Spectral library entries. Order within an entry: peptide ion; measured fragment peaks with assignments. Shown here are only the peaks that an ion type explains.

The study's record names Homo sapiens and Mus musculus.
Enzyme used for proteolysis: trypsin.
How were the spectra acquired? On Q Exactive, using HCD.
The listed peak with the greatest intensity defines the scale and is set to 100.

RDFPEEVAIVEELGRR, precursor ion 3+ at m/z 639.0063
m=175.119 h=53 y1
m=251.166 h=30 y4 2+
m=272.136 h=23 b2
m=315.689 h=37 y5 2+
m=437.208 h=20 b7 2+
m=472.726 h=19 b8 2+
m=486.291 h=12 y8 2+
m=571.339 h=16 y10 2+
m=633.004 h=14 precursor-H2O 3+
m=633.332 h=100 precursor-NH3 3+
m=635.858 h=13 y11 2+
m=742.386 h=22 y6-NH3
m=748.905 h=24 y13 2+
m=774.342 h=35 b6
m=822.443 h=39 y14 2+
m=841.452 h=18 y7-NH3
m=858.471 h=14 y7
m=870.953 h=28 b15 2+
m=873.410 h=16 b7
m=879.954 h=37 y15 2+
m=944.447 h=42 b8
m=1057.536 h=20 b9
Confidence in the match: 99%

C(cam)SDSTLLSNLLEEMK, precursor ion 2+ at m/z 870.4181
m=129.102 h=24 y1-H2O
m=147.112 h=42 y1
m=278.153 h=27 y2
m=389.184 h=28 y3-H2O
m=407.195 h=26 y3
m=536.239 h=30 y4
m=876.443 h=26 y7
m=963.482 h=98 y8
m=1076.564 h=100 y9
m=1189.637 h=27 y10
Confidence in the match: 99%